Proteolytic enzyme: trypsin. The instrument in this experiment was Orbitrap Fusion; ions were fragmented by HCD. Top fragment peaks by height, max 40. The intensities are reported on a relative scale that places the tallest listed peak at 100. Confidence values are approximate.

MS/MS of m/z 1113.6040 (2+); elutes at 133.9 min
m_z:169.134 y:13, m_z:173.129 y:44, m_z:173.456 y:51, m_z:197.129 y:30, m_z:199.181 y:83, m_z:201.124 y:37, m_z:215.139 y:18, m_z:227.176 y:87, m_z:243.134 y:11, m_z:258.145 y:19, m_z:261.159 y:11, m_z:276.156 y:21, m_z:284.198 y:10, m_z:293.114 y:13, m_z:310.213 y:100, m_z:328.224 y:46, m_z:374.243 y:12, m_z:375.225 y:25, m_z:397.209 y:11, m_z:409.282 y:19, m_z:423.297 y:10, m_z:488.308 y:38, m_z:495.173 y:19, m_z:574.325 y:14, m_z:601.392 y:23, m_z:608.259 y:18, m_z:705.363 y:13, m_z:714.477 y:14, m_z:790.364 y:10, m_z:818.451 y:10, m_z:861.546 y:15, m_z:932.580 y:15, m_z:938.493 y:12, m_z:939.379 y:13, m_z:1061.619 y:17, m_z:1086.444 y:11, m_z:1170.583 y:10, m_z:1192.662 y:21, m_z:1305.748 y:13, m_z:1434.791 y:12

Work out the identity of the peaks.
TV-28 internal 173.13
IT-18 internal 197.13
a2 199.18
TV internal 201.12
IT internal 215.14
b2 227.18
EL internal 243.13
y2-18 258.15
FL internal 261.16
y2 276.16
YE internal 293.11
b3-18 310.21
b3 328.22
FLL internal 374.24
y3 375.23
b4-18 409.28
y4 488.31
SDYE internal 495.17
y5 601.39
y6 714.48
y7 861.55
y8 932.58
y9 1061.62
y10 1192.66
y11 1305.75
y12 1434.79

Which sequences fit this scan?
IITVSDYELMEAFLLLVEK (0.99)